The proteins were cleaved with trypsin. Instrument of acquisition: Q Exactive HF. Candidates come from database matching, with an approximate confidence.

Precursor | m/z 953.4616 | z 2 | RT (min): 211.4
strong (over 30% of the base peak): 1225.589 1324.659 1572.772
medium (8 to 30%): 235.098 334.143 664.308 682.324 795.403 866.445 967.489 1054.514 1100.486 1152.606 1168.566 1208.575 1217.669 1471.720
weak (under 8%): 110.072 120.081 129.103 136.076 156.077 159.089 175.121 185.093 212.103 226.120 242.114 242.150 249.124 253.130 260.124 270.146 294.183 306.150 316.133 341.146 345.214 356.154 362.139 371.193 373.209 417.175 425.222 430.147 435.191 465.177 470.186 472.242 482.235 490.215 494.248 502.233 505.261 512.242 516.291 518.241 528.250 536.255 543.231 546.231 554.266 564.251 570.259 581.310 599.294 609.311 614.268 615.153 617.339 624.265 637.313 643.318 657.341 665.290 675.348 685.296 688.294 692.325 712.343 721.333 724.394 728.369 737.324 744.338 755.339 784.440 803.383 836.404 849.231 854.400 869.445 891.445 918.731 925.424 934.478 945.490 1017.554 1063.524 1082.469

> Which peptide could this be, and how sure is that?
M(ox)SVTFVGNSTAIQEMFK, 99%

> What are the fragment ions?
  120.081 immonium F
  129.103 y1-H2O
  242.114 internal STA-H2O
  242.150 internal IQ
  249.124 internal TF
  260.124 internal STA
  270.146 b3-CH4SO
  294.183 y2
  306.150 a3
  316.133 b3-H2O
  334.143 b3
  371.193 b4-CH4SO
  373.209 internal STAI
  425.222 y3
  435.191 b4
  502.233 internal IQEM
  536.255 y4-H2O
  554.266 y4
  564.251 b5-H2O
  664.308 y5-H2O
  682.324 y5
  795.403 y6
  866.445 y7
  967.489 y8
  1168.566 y10
  1225.589 y11
  1324.659 y12
  1471.720 y13
  1572.772 y14

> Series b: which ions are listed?
b3 and b4.

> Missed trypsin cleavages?
None.

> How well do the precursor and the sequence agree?
The calculated m/z equals 953.4579; accordingly, the error equals +3.9 ppm.